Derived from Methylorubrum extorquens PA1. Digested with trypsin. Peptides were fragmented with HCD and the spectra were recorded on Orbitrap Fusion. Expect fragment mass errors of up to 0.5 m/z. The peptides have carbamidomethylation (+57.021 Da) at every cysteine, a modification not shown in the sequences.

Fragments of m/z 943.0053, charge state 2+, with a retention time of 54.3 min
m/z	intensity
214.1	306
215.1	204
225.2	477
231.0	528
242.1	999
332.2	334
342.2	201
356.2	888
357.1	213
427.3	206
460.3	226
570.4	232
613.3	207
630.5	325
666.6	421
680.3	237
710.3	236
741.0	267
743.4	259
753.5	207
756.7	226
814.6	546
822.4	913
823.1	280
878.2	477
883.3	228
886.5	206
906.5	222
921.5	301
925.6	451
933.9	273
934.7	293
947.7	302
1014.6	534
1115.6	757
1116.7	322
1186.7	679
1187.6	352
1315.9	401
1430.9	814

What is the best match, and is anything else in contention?
IQNVDEATAEALGLKGGAK
Estimated probability: 99%

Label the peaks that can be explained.
214.1: a2, 225.2: b2-NH3, 242.1: b2, 332.2: y4, 356.2: b3, 357.1: b3 isotope, 427.3: a4, 460.3: y5, 570.4: b5, 630.5: y7, 743.4: y8, 753.5: b7-NH3, 756.7: y16-H2O 2+, 814.6: y9, 822.4: y17 2+, 886.5: y18 2+, 933.9: parent-H2O 2+, 1014.6: y11, 1115.6: y12, 1116.7: y12 isotope, 1186.7: y13, 1187.6: y13 isotope, 1315.9: y14, 1430.9: y15